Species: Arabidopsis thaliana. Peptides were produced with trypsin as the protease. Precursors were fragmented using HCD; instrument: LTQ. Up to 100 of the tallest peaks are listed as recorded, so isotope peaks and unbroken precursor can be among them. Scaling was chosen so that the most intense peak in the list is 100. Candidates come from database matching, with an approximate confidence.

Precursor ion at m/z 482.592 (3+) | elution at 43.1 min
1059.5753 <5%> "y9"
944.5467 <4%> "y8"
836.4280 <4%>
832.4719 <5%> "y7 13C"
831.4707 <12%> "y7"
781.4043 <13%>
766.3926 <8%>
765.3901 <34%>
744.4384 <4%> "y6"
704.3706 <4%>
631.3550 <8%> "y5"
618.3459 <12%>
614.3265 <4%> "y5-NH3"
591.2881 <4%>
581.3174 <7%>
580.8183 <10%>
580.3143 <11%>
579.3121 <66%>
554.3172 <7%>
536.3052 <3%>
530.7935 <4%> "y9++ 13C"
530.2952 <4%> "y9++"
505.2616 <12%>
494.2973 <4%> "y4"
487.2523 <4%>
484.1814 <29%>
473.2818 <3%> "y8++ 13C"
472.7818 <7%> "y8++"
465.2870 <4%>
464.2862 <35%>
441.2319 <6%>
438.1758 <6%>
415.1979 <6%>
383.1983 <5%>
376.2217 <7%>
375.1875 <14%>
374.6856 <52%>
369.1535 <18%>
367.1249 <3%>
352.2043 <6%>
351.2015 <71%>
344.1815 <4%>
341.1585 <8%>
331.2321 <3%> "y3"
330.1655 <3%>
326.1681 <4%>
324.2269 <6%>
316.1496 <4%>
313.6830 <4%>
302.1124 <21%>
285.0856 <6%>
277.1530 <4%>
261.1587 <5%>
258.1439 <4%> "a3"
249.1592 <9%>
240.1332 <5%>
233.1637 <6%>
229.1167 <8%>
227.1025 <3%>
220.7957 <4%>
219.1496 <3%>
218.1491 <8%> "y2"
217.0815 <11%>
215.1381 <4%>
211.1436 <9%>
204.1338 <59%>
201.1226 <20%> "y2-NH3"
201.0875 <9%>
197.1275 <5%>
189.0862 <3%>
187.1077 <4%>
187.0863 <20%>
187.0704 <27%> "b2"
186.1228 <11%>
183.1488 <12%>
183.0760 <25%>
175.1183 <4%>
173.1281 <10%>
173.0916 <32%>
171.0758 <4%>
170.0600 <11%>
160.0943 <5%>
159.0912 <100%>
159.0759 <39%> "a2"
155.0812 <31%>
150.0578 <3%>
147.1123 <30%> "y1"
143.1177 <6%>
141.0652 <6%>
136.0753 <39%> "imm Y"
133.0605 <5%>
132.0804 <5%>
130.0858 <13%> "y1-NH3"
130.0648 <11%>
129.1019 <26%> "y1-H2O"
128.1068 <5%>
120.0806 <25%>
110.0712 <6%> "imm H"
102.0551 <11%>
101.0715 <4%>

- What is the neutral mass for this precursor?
  1444.754 Da, from (m/z − 1.00728) × 3.

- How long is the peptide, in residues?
  Residues: 13.

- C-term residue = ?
  Lysine, K.

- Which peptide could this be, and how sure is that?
  DAVTDLSLHYLAK (prob. 99%)

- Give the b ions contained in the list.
  b2.

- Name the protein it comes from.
  T-complex protein 1 subunit delta (CCT4, Q9LV21), residues 305 to 317 (shared; other genes: 1).